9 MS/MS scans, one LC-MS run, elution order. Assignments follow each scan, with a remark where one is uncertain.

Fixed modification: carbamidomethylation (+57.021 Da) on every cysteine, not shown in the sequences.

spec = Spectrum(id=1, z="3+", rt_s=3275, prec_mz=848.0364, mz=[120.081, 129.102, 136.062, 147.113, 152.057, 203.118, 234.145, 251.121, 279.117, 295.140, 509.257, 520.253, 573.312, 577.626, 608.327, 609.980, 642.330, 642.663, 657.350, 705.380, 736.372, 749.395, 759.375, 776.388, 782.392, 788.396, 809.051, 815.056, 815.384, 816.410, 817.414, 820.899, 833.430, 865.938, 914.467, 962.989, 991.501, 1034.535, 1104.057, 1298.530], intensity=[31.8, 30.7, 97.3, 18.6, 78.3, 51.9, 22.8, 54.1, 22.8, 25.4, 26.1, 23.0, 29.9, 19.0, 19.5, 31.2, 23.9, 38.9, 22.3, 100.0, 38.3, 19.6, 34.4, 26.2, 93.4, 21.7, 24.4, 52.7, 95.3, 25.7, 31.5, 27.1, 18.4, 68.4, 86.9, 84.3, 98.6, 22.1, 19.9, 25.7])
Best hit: FMEQSRS[+79.9663]PSVS[+79.9663]PSKQPVSTSSK isolated at M+1 (toss-up) / FMEQS[+79.9663]RSPSVS[+79.9663]PSKQPVSTSSK isolated at M+1 (long shot) / FMEQSRS[+79.9663]PS[+79.9663]VSPSKQPVSTSSK isolated at M+1 (long shot)
Localization is not certain.
Fragment assignments, taking the likeliest candidate: 120.081 [immonium F], 129.102 [y1-H2O], 147.113 [y1], 234.145 [y2], 251.121 [a2], 279.117 [b2], 509.257 [y5], 573.312 [y11²⁺], 608.327 [y6], 705.380 [y7], 749.395 [y15-H3PO4²⁺], 815.056 [precursor-H3PO4³⁺], 815.384 [precursor-H3PO4³⁺+i], 816.410 [y8-NH3], 817.414 [y8-NH3+i], 833.430 [y8], 1298.530 [b11-H3PO4]

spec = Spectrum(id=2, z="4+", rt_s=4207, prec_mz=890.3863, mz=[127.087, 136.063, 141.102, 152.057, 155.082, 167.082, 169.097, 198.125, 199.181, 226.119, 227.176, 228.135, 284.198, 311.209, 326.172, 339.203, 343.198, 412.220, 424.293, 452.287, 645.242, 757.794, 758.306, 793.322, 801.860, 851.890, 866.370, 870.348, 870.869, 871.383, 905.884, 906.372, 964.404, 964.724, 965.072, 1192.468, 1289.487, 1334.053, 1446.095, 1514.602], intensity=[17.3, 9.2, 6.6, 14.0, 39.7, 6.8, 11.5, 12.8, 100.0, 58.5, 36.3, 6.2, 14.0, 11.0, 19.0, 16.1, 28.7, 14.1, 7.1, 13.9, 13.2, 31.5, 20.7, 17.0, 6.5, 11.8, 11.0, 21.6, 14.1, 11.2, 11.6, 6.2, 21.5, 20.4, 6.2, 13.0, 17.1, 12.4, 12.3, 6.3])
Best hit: LLGPAPEDDGGHNDHSQPQASQDQDSHTLS[+79.9663]PQV isolated at M+1 (toss-up) / LLGPAPEDDGGHNDHSQPQASQDQDS[+79.9663]HTLSPQV isolated at M+1 (long shot)
Localization is not certain.
Fragment assignments, taking the likeliest candidate: 199.181 [a2], 226.119 [int GPA], 227.176 [b2], 228.135 [y2-H2O], 284.198 [b3], 326.172 [y3-NH3], 339.203 [int LGPA], 343.198 [y3], 412.220 [y4-H3PO4], 424.293 [a5], 452.287 [b5]

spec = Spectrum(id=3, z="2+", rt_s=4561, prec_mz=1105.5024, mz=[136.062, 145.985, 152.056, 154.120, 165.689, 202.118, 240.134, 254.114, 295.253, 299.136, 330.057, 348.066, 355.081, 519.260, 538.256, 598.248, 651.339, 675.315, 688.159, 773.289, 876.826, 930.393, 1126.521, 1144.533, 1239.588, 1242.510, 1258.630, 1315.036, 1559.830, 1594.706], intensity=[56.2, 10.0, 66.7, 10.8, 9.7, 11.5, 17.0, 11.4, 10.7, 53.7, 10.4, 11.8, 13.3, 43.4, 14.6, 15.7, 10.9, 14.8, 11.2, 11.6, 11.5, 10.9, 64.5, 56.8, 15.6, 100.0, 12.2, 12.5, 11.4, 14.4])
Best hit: AASSPSNPAALPVASDSS[+79.9663]PMGSK isolated at M+1 (toss-up) / AASSPSNPAALPVASDS[+79.9663]SPMGSK isolated at M+1 (long shot)
Localization is not certain.
Fragment assignments, taking the likeliest candidate: 202.118 [a3], 240.134 [int PAA], 299.136 [b4-H2O], 519.260 [y5], 598.248 [b7-NH3], 675.315 [y7-H3PO4], 773.289 [y7], 1144.533 [y12-H3PO4], 1242.510 [y12], 1594.706 [y16]

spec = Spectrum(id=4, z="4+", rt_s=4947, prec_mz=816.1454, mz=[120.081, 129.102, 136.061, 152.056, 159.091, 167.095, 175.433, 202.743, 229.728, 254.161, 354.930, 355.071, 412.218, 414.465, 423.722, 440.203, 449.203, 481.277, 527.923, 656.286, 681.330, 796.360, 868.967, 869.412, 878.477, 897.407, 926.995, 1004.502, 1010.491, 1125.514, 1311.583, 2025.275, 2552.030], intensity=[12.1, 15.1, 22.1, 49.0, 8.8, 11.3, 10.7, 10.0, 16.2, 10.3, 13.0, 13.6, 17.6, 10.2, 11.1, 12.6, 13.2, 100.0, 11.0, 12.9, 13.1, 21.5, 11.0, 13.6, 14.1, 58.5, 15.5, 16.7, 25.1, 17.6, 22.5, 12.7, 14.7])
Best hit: RPTPNDDTLDEGVGLVHSNIATEHIPS[+79.9663]PAK isolated at M+1 (very likely)
Fragment assignments: 129.102 [y1-H2O], 254.161 [b2], 440.203 [b8-H2O²⁺], 449.203 [b8²⁺], 481.277 [y5-H3PO4], 527.923 [y14³⁺], 656.286 [b12²⁺], 681.330 [b6], 796.360 [b7], 869.412 [a8], 897.407 [b8], 1010.491 [b9], 1125.514 [b10], 1311.583 [b12]

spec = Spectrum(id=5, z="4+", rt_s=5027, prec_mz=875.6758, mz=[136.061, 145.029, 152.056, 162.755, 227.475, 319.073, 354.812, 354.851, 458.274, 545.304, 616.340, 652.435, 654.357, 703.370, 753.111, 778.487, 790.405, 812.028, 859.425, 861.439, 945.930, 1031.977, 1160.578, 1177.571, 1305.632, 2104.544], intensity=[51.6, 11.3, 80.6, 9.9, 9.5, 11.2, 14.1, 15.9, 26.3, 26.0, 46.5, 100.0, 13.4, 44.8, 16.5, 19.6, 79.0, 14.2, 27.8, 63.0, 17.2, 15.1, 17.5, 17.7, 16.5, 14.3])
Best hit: INKTS[+79.9663]PVTASDPAGPSYAAATLQASSAASSASPVSR isolated at M+1 (long shot) / INKTSPVTAS[+79.9663]DPAGPSYAAATLQASSAASSASPVSR isolated at M+1 (long shot) / INKT[+79.9663]SPVTASDPAGPSYAAATLQASSAASSASPVSR isolated at M+1 (long shot)
Localization is not certain.
Fragment assignments, taking the likeliest candidate: 458.274 [y4], 545.304 [y5], 616.340 [y6], 703.370 [y7], 790.405 [y8], 861.439 [y9], 945.930 [b19-H2O²⁺], 1031.977 [b21-H2O²⁺], 1177.571 [y13], 1305.632 [y14]

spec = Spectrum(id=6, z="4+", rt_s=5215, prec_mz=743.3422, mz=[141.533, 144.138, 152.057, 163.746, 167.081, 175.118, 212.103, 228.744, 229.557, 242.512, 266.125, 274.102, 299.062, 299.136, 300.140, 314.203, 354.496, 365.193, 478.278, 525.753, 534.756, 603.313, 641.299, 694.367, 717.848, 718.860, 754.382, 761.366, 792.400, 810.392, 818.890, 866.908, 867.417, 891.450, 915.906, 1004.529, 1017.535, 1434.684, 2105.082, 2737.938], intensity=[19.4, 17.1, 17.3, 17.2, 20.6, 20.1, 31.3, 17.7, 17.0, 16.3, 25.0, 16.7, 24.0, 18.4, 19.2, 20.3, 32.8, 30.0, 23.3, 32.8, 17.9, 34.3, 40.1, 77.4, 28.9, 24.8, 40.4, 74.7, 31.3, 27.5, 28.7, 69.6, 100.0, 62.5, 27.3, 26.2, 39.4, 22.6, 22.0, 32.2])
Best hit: AGHVLSSSAGNSAPNSPMAMLHIGS[+79.9663]NPER isolated at M+1 (very likely)
Fragment assignments: 175.118 [y1], 212.103 [int PN], 266.125 [b3], 299.136 [int PNS], 300.140 [int PMA], 365.193 [b4], 478.278 [b5], 525.753 [b12-H2O²⁺], 534.756 [b12²⁺], 641.299 [y6-H3PO4], 717.848 [y13-H3PO4²⁺], 754.382 [y7-H3PO4], 761.366 [y14-H3PO4²⁺], 792.400 [b9-H2O], 866.908 [y16-H3PO4²⁺], 867.417 [y16-H3PO4²⁺+i], 891.450 [y8-H3PO4], 915.906 [y16²⁺], 1004.529 [y9-H3PO4], 1434.684 [y13-H3PO4]

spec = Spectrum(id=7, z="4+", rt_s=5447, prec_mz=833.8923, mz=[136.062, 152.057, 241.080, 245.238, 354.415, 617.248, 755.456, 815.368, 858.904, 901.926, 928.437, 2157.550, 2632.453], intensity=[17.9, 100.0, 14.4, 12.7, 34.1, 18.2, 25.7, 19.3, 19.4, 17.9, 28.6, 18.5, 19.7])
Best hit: SREEDPTLTEEEISAMY[+79.9663]SSVNKPGQLVNK isolated at M+1 (long shot) / SREEDPTLTEEEISAMYS[+79.9663]SVNKPGQLVNK isolated at M+1 (long shot) / SREEDPTLTEEEISAMYSS[+79.9663]VNKPGQLVNK isolated at M+1 (long shot) / SREEDPTLTEEEIS[+79.9663]AMYSSVNKPGQLVNK isolated at M+1 (long shot)
Localization is not certain.
Fragment assignments, taking the likeliest candidate: 617.248 [b5], 815.368 [b7], 901.926 [y16²⁺], 928.437 [b8]

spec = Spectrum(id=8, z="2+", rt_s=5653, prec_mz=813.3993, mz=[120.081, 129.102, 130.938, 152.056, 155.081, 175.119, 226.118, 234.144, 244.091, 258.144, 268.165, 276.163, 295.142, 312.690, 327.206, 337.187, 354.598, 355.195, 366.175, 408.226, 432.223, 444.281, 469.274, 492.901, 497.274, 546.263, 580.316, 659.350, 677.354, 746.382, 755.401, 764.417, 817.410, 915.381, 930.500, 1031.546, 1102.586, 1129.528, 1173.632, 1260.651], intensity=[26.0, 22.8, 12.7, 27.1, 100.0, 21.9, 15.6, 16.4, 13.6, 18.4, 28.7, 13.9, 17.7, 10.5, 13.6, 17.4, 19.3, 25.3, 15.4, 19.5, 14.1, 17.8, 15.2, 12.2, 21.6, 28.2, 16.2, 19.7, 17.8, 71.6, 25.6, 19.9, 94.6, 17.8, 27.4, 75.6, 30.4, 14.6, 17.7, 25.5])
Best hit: PGLSAATLASLGGTSS[+79.9663]R (toss-up) / PGLSAATLASLGGTS[+79.9663]SR (long shot) / PGLSAATLASLGGT[+79.9663]SSR (long shot)
Localization is not certain.
Fragment assignments, taking the likeliest candidate: 155.081 [b2], 175.119 [y1], 258.144 [int GLS], 268.165 [b3], 337.187 [b4-H2O], 355.195 [b4], 408.226 [b5-H2O], 432.223 [y4-H3PO4], 469.274 [a6], 497.274 [b6], 546.263 [y6-H3PO4], 580.316 [b7-H2O], 659.350 [y7-H3PO4], 746.382 [y8-H3PO4], 764.417 [precursor-H3PO4²⁺], 817.410 [y9-H3PO4], 915.381 [y9], 930.500 [y10-H3PO4], 1031.546 [y11-H3PO4], 1102.586 [y12-H3PO4], 1129.528 [y11], 1173.632 [y13-H3PO4], 1260.651 [y14-H3PO4]

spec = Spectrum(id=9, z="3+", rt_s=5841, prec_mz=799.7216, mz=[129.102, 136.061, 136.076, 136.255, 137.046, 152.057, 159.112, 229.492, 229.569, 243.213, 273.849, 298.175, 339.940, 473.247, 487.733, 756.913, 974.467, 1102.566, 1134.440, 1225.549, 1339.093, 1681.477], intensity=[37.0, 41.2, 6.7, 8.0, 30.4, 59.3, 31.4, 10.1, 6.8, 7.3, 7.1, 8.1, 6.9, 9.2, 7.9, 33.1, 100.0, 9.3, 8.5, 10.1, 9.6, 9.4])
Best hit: SVSTDNLS[+79.9663]PSLLKPFQEGPSGR isolated at M+1 (long shot) / S[+79.9663]VSTDNLSPSLLKPFQEGPSGR isolated at M+1 (long shot) / SVS[+79.9663]TDNLSPSLLKPFQEGPSGR isolated at M+1 (long shot)
Localization is not certain.
Fragment assignments, taking the likeliest candidate: 159.112 [a2], 298.175 [int PSL], 473.247 [y5], 487.733 [y9²⁺], 756.913 [y14²⁺], 974.467 [y9], 1102.566 [y10]

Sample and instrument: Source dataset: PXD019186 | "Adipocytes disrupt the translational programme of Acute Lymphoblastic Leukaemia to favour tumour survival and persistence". The sample under study is from Homo sapiens. Sample details: strain: Nalm-6; material: leukaemia cells isolated from co-culture; health: acute lymphoblastic leukaemia; medium: RPMI 1640 with 10% FBS; extract: phosphopeptides (TiO2 enrichment). The digestion used trypsin. Run on Q Exactive, fragmented with HCD.